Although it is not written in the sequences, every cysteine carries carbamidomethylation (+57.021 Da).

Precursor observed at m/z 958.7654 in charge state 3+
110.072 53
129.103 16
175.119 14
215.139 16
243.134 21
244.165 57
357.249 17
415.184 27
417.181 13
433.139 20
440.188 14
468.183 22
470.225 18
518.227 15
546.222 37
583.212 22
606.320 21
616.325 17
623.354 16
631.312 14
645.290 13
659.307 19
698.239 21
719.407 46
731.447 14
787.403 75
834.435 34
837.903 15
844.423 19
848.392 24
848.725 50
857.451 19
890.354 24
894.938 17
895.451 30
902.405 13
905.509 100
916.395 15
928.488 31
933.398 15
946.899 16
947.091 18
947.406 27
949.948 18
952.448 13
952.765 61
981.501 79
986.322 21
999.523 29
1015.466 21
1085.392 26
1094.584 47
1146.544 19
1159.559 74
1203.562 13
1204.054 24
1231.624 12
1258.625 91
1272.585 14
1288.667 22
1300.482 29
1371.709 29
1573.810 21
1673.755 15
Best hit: SNEHDDCQVTNPSTGHLFDLSSLSGR as its M+1 isotope
Match probability: 90%
Molecular formula: C117H181N37O46S; Calculated mass: 2872.2682 Da; Share of listed intensity explained: 50%; Bonds covered: 16 of 25; Organism: Homo sapiens; Precursor neutral mass: 2873.274 Da (M+1 peak)
Identified fragments:
* 110.072 = H immonium
* 175.119 = y1
* 440.188 = a4
* 468.183 = b4
* 583.212 = b5
* 606.320 = y6
* 616.325 = y11^2+
* 698.239 = b6
* 719.407 = y7
* 787.403 = y15^2+
* 834.435 = y8
* 844.423 = y16^2+
* 848.392 = y23^3+
* 848.725 = y23^3+ M+1
* 890.354 = b16^2+
* 894.938 = y17^2+
* 946.899 = b17^2+
* 947.406 = b17^2+ M+1
* 952.765 = precursor-NH3^3+
* 981.501 = y9
* 986.322 = b8
* 1085.392 = b9
* 1094.584 = y10
* 1203.562 = y22^2+
* 1204.054 = y22^2+ M+1
* 1288.667 = y12
* 1300.482 = b11
* 1371.709 = y13-H2O
* 1573.810 = y15

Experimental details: The sample was obtained from Homo sapiens. Recorded for this sample: material: cell line; strain: A2780. The peptides come from proteins digested with trypsin. Fragmentation was carried out by HCD.